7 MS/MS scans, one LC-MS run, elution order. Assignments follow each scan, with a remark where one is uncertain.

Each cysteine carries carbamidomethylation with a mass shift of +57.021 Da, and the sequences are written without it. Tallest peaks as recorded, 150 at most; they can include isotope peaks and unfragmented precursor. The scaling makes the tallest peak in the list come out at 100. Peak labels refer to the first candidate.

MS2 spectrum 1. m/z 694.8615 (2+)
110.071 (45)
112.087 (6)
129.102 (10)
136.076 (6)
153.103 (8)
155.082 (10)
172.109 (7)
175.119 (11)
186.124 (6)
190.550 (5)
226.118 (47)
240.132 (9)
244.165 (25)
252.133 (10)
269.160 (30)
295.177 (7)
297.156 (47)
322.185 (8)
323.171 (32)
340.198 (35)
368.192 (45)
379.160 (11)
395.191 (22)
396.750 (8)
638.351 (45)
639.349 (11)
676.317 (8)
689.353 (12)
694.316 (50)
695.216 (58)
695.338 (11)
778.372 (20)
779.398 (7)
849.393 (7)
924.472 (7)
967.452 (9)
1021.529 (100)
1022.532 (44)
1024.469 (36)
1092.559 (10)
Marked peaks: y1-H2O (129.102), b2 (155.082), b3 (226.118), PAA internal (240.132), y2 (244.165), a4 (269.160), b4 (297.156), a5 (340.198), b5 (368.192), PPAE internal (395.191), y6 (638.351), y6 M+1 (639.349), y8-NH3 (779.398), y10 (924.472), y11 (1021.529), y11 M+1 (1022.532), y12 (1092.559)
Plausible peptides:
  GPAAAPGAASPPAEPK [very likely, 90%]
Monoisotopic mass: 1387.7096 Da | Precursor error: -0.8 ppm | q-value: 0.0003 | Organism: Mus musculus

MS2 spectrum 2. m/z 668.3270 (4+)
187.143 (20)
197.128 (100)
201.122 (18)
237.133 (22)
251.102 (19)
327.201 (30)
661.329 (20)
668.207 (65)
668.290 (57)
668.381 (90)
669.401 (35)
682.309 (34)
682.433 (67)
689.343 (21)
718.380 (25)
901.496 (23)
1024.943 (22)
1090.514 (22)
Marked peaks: b2 (197.128), PTK internal (327.201), b13²⁺ (661.329), y6 (718.380), y19²⁺ (1024.943)
Plausible peptides:
  VPVPTKPESSPSDVCDSAVEGEQKK [toss-up, 60%]
  anything else [toss-up, 40%]

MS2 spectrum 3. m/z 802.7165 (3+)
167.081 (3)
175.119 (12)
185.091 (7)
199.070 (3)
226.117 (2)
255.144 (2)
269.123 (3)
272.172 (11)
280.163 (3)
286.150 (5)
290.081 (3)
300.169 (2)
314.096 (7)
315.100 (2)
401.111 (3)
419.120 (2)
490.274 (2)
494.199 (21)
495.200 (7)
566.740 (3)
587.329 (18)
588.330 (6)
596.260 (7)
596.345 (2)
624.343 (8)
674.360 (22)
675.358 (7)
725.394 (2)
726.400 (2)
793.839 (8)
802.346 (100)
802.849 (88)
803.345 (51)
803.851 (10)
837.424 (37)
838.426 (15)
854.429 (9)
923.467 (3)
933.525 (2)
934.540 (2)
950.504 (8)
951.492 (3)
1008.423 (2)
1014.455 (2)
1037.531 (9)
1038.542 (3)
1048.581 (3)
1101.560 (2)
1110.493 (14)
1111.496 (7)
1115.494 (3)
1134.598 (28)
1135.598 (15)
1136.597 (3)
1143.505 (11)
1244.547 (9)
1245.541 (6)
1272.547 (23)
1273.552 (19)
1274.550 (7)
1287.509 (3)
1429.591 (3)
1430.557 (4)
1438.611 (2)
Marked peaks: PS-H2O internal (167.081), y1 (175.119), PS internal (185.091), PQ internal (226.117), y2-NH3 (255.144), b2-NH3 (269.123), y2 (272.172), b2 (286.150), EC internal (290.081), ECE-H2O internal (401.111), ECE internal (419.120), y4 (490.274), y5 (587.329), y5 M+1 (588.330), a5 (596.345), b5 (624.343), y6 (674.360), y6 M+1 (675.358), b6 (725.394), y7 (837.424), y7 M+1 (838.426), b7 (854.429), y8 (950.504), b8 (1014.455), y9 (1037.531), y9 M+1 (1038.542), y10 (1134.598), y10 M+1 (1135.598), y10 M+2 (1136.597), b9 (1143.505), a10 (1244.547), a10 M+1 (1245.541), b10 (1272.547), b10 M+1 (1273.552), b10 M+2 (1274.550), b12-H2O (1438.611)
Plausible peptides:
  ERPQLTECEEPSIYSPAFPR [near certain, 99%]
Monoisotopic mass: 2405.1322 Da | Precursor error: -1.9 ppm | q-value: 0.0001 | Organism: Mus musculus

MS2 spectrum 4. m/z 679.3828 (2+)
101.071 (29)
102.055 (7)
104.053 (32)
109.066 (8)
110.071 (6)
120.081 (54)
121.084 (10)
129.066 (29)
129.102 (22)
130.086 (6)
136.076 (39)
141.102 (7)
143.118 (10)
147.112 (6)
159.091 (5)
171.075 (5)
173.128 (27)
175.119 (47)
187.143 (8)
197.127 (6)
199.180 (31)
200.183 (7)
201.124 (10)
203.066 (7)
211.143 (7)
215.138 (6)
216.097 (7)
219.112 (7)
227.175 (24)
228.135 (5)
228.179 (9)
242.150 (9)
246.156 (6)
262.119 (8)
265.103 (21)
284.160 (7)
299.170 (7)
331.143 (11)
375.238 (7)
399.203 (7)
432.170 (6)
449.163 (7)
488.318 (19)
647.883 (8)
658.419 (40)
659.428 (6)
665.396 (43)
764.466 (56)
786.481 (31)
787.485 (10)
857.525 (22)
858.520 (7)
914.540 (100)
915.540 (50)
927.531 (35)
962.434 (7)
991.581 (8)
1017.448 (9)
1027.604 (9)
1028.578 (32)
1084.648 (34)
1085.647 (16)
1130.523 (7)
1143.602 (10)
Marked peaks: imm. Q (101.071), imm. M (104.053), y1 (175.119), GLG internal (228.135), LGA internal (242.150), QGL internal (299.170), b4 (331.143), y3 (375.238), y4 (488.318), y6 (658.419), y6 M+1 (659.428), y7 (786.481), y7 M+1 (787.485), y8 (857.525), y9 (914.540), y9 M+1 (915.540), y11 (1084.648), y11 M+1 (1085.647)
Plausible peptides:
  AAMGLGAQGLILSR [near certain, 99%]
Monoisotopic mass: 1356.7548 Da | Precursor error: -2.7 ppm | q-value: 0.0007 | Organism: Mus musculus
Probably mixed in: GASDTYVTYLIR, 2+, precursor 679.85. Ions: b2 (129.066), b3 (216.097), b5 (432.170), y5 (665.396), y6 (764.466), y7 (927.531), y8 (1028.578), y9 (1143.602)

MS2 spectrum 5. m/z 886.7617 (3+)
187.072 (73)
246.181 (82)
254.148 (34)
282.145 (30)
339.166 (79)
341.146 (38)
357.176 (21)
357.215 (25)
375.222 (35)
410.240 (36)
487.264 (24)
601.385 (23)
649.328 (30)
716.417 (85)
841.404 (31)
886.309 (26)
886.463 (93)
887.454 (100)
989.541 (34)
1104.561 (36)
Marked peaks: b2 (187.072), y2 (246.181), b3-H2O (282.145), b4-H2O (339.166), b4 (357.176), y3-H2O (357.215), y3 (375.222), y5 (601.385), y6 (716.417), y8 (989.541), y9 (1104.561)
Plausible peptides:
  EGLGVNEVHYVDNQDCIDLIEVK [very likely, 90%]
Monoisotopic mass: 2657.2643 Da | Precursor error: -0.4 ppm | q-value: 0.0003 | Organism: Mus musculus

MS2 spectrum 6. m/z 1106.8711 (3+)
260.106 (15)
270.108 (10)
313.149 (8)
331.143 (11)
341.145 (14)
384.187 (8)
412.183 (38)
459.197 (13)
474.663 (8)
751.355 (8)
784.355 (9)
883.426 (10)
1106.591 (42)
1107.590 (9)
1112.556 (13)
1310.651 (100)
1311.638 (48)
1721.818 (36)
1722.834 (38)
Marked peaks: b2 (260.106), PDG internal (270.108), b3 (331.143), QPD internal (341.145), AQPD internal (412.183), b4 (459.197), b7 (784.355), b8 (883.426), y10 (1112.556), y12 (1310.651), y17 (1721.818), y17 M+1 (1722.834)
Plausible peptides:
  VCAQPDLVNETVTGLPDGAAPTGTEYETLTAK [very likely, 90%]
Monoisotopic mass: 3317.5973 Da | Precursor error: -1.8 ppm | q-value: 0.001 | Organism: Mus musculus

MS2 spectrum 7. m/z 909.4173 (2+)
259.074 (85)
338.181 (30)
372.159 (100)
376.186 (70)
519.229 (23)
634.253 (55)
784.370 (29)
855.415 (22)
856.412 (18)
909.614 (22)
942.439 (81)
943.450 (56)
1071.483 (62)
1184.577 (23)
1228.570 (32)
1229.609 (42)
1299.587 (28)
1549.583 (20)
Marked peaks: b2 (259.074), b3 (372.159), LFD internal (376.186), b4 (519.229), b5 (634.253), y6 (784.370), y7 (855.415), y7 M+1 (856.412), y8 (942.439), y8 M+1 (943.450), y9 (1071.483), y10 (1184.577), y11 (1299.587)
Plausible peptides:
  [-17.0265]-QM[+15.9949]LFDLESAYNAFNR [very likely, 90%]
Monoisotopic mass: 1816.8090 Da | Precursor error: +6.1 ppm | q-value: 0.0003 | Organism: Mus musculus

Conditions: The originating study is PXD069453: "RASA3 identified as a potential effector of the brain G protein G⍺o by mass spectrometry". This sample is of Mus musculus origin. Sample details: material: whole brain lysate immunoprecipitate; treatment: anti-Gαo IP, GDP; dose: 100 µM nucleotide; extract: gel plug in-gel tryptic digest. The digestion used trypsin. Instrument used: Q Exactive Plus.